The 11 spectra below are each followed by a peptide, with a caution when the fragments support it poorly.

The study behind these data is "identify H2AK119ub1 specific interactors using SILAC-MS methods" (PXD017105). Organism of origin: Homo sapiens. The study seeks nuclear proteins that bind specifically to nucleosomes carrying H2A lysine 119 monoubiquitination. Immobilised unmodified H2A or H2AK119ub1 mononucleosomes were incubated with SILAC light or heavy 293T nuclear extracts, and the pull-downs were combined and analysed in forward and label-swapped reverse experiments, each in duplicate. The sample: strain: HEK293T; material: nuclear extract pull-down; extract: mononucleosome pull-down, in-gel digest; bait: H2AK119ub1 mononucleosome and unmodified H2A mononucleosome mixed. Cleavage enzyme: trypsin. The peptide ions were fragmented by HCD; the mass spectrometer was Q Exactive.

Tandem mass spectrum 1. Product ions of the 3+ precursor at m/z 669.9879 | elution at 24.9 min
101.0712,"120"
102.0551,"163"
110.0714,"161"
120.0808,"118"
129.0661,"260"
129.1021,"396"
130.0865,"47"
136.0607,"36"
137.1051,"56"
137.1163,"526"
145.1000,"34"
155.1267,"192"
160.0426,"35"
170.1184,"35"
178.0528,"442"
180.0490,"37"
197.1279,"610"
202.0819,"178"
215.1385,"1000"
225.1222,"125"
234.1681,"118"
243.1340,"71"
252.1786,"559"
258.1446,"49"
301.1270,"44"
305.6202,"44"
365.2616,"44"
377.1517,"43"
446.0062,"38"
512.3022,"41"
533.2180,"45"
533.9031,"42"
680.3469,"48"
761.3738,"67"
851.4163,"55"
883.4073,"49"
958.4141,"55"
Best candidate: EISNNDK(+8)LQDDSEM(ox)LPK(+8) (highly likely)
Assigned peaks:
215.14 a2
252.18 y2
137.12 y1-18
155.13 y1
102.06 a1
225.12 b2-18
101.07 imm Q
234.17 y2-18
243.13 b2
958.41 y8
851.42 y15-64^2+
883.41 y15^2+
365.26 y3
512.30 y4

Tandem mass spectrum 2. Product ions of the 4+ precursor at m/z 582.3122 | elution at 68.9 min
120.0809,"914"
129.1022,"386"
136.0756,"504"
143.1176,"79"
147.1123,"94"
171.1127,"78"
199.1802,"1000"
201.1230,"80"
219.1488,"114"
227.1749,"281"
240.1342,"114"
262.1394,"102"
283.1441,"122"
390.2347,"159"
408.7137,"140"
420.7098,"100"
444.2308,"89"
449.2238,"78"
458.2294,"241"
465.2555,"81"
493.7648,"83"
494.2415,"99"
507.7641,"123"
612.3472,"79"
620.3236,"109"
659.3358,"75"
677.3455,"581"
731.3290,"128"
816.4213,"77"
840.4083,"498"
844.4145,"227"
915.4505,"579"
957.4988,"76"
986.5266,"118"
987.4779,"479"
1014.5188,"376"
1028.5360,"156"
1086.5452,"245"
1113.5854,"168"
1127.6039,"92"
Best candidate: IISSD(cam)RDLLAVVFYGTEKDK (less likely); or IISSDRD(cam)LLAVVFYGTEKDK (less likely); or (cam)-IISSDRDLLAVVFYGTEKDK (less likely)
Assigned peaks under the best match:
199.18 a2
120.08 imm F
677.35 y6
136.08 imm Y
840.41 y7
987.48 y8
129.10 y1-18
227.17 b2
1086.55 y9
844.41 b7
390.23 y3
620.32 y5
262.14 y2
420.71 y7^2+
494.24 y8^2+
147.11 y1
201.12 int. IS
143.12 int. AV-28
171.11 int. AV
816.42 a7
957.50 b8
659.34 y6-18

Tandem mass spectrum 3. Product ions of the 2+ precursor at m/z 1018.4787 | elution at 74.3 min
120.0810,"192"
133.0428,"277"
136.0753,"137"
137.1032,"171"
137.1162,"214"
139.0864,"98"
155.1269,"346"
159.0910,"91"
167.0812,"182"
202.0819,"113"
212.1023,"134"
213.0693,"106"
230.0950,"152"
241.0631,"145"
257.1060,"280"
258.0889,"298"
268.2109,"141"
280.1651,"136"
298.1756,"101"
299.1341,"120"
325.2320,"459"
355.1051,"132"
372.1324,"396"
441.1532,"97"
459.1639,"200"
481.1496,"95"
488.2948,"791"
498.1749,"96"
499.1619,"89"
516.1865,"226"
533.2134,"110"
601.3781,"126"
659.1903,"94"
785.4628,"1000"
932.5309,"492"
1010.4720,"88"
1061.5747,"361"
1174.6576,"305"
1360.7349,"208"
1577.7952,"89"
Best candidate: C(cam)PNSGC(cam)WLEFPSIYGLK(+8) (almost certain)
Assigned peaks:
785.46 y7
488.29 y4
932.53 y8
325.23 y3
372.13 b3
1061.57 y9
155.13 y1
1174.66 y10
258.09 b2
133.04 a1
516.19 b5
137.12 y1-18
1360.73 y11
459.16 b4
120.08 imm F
230.10 a2
268.21 y2
136.08 imm Y
280.17 int. PSI-18
212.10 int. PN
355.11 b3-17
601.38 y5
299.13 int. PNS
202.08 int. NS
298.18 int. PSI
441.15 b4-18
498.17 b5-18
659.19 b6-17
159.09 imm W
1577.80 y13
499.16 b5-17

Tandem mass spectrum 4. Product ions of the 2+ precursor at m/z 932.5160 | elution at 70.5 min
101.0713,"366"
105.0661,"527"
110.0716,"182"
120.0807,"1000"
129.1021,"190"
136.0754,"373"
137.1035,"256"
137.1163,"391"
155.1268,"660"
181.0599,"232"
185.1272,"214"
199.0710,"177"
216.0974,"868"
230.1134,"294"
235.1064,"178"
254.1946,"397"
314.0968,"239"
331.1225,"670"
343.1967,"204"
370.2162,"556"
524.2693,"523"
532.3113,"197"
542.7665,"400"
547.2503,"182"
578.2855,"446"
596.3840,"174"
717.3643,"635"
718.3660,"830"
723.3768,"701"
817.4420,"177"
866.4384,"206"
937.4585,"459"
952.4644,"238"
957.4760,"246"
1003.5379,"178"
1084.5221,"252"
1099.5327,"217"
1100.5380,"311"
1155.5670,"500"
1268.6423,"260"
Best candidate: R(+10)LEDGAEGVFAITQLVK(+8) (highly likely)
Assigned peaks:
120.08 imm F
155.13 y1
524.27 b4
1155.57 b11
937.46 b9
578.29 b11^2+
542.77 b10^2+
254.19 y2
137.12 y1-18
101.07 imm Q
1268.64 b12
1084.52 b10
343.20 int. ITQ
596.38 y5

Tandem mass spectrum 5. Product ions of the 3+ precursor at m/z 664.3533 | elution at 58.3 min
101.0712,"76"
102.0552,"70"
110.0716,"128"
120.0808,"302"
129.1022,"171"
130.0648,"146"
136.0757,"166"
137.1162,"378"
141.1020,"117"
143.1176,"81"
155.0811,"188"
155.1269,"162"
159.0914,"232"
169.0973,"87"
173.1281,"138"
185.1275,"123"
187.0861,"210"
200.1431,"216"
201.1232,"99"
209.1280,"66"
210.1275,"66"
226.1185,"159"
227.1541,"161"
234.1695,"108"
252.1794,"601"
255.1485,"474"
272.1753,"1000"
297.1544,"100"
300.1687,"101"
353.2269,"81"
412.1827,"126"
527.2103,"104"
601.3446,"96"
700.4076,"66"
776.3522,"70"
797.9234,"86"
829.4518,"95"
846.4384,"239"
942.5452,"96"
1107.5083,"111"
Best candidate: WIPGAADDSK(+8)LEVFTTPK(+8) (almost certain)
Assigned peaks:
272.18 a2
252.18 y2
137.12 y1-18
120.08 imm F
846.44 y16^2+
159.09 imm W
155.08 int. PG
155.13 y1
226.12 int. PGA
412.18 int. PGAAD
234.17 y2-18
527.21 int. PGAADD
300.17 b2
297.15 int. PGAA
601.34 y5
942.55 y8
829.45 y7
797.92 y15^2+
353.23 y3
102.06 imm E
700.41 y6

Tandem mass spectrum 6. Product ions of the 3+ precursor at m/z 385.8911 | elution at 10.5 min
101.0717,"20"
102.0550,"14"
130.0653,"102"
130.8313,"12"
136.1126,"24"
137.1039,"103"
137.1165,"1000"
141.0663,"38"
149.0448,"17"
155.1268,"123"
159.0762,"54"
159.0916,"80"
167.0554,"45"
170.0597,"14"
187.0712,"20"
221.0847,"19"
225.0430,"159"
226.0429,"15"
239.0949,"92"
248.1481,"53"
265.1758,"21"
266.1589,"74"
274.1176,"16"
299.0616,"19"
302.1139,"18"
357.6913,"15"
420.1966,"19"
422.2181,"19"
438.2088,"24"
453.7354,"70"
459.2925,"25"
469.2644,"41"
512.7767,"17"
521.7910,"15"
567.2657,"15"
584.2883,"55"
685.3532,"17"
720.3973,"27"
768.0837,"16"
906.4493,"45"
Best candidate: IK(+8)GEK(+8)DWQK(+8) (almost certain)
Assigned peaks:
137.12 y1-18
155.13 y1
159.09 imm W
266.16 y2-17
453.74 y7^2+
584.29 y4
469.26 y3
720.40 y5
459.29 int. K(+8)GEK(+8)
438.21 int. GEK(+8)D
265.18 y2-18
101.07 imm Q
512.78 y8-18^2+
567.27 y4-17
521.79 y8^2+
102.06 imm E

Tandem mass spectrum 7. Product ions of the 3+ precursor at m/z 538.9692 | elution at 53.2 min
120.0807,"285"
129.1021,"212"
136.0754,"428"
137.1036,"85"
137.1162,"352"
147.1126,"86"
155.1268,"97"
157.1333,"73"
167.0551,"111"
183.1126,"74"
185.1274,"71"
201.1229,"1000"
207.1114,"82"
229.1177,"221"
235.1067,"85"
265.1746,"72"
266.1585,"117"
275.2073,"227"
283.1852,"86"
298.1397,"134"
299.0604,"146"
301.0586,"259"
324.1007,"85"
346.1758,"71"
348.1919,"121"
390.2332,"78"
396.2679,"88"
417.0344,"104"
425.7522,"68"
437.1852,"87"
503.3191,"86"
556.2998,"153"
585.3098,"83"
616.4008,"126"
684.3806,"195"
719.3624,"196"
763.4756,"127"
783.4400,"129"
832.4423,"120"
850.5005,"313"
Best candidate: LGYK(+8)DVVLYC(cam)LQK(+8) (almost certain)
Assigned peaks:
136.08 imm Y
137.12 y1-18
719.36 y5
684.38 b6
556.30 y4
783.44 b7
832.44 y6
266.16 y2-17
155.13 y1
396.27 y3
437.19 int. LYC(cam)
283.19 y2
585.31 b5
265.17 y2-18

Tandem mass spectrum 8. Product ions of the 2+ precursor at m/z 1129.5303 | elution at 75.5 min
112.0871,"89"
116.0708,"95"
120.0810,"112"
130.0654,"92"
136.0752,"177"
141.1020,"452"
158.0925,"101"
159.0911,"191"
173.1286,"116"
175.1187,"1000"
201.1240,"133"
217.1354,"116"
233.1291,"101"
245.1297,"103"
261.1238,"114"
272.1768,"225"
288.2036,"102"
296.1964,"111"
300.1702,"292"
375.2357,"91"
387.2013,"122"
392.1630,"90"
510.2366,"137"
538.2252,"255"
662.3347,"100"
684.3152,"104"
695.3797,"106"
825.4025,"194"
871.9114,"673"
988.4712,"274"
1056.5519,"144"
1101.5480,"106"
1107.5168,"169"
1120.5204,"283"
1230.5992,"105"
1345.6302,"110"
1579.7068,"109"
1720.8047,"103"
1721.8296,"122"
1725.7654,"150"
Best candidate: IWSEPFYQETYLPYMIR + a sodium ion in place of a proton (+21.982 Da) (site open) (about even)
Assigned peaks:
175.12 y1
300.17 b2
1120.52 p-18^2+
538.23 b4
272.18 a2
159.09 imm W
136.08 imm Y
1056.55 y8
387.20 b3
217.14 int. PF-28
261.12 int. PY
120.08 imm F
1579.71 b12
245.13 int. PF
288.20 y2
233.13 int. PY-28
158.09 y1-17
662.33 y5-17
392.16 int. PYM
112.09 imm R-17

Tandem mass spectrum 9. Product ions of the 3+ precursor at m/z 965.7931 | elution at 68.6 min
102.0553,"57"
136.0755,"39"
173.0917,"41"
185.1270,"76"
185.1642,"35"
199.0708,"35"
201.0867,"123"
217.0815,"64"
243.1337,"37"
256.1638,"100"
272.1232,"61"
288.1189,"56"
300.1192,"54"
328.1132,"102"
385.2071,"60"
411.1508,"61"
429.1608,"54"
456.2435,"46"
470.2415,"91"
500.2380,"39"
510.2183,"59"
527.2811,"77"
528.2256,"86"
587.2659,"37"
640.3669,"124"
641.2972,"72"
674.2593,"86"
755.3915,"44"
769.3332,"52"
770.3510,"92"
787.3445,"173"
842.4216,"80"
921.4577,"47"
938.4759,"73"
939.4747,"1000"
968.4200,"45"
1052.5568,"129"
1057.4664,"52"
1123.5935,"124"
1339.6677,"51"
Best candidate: AEAESDALPDDTVIESEALPSDIAAEAR(+10) (almost certain)
Assigned peaks:
939.47 y9
787.34 b8
1052.56 y10
640.37 y6
1123.59 y11
201.09 b2
328.11 int. PDD
256.16 y2
470.24 y9^2+
674.26 b7
528.23 int. PDDTV
842.42 y8
527.28 y5
185.13 y1
217.08 int. ES
272.12 b3
385.21 y3
102.06 imm E
288.12 int. AES
300.12 int. PSD
429.16 int. PDDT
769.33 b8-18
1339.67 y13
921.46 y9-18
456.24 y4
755.39 y7
173.09 a2
243.13 int. IE
199.07 int. ES-18

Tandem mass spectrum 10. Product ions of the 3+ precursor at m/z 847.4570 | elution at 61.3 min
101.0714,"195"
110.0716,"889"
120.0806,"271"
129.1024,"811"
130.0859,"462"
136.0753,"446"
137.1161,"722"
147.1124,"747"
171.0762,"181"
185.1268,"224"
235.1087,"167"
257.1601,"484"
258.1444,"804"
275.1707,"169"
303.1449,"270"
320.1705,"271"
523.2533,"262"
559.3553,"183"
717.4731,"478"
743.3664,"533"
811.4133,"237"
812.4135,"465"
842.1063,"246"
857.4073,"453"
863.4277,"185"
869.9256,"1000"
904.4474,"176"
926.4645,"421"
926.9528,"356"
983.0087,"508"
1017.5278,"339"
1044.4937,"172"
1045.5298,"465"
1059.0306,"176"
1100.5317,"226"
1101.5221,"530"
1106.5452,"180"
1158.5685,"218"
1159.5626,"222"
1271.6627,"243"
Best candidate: YRPQTLND(cam)LISHQDILSTIQK (more likely than not)
Assigned peaks:
869.93 b14^2+
110.07 imm H
129.10 y1-18
258.14 y2-17
147.11 y1
983.01 b16^2+
257.16 y2-18
812.41 b13^2+
130.09 y1-17
136.08 imm Y
926.46 b15^2+
1017.53 b17-18^2+
320.17 b2
303.14 b2-17
523.25 b8^2+
1271.66 b10
101.07 imm Q
275.17 y2

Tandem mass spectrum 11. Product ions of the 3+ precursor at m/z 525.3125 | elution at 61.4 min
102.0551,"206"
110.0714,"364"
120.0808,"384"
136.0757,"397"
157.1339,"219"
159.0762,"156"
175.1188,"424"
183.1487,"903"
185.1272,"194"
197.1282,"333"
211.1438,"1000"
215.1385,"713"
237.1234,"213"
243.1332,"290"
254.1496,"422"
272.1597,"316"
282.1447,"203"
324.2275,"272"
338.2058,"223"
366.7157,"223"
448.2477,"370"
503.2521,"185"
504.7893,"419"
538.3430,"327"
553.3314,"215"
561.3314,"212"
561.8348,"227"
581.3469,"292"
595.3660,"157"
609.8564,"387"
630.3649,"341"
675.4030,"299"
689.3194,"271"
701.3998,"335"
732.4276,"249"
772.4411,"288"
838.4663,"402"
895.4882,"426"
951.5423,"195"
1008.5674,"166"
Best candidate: no confident match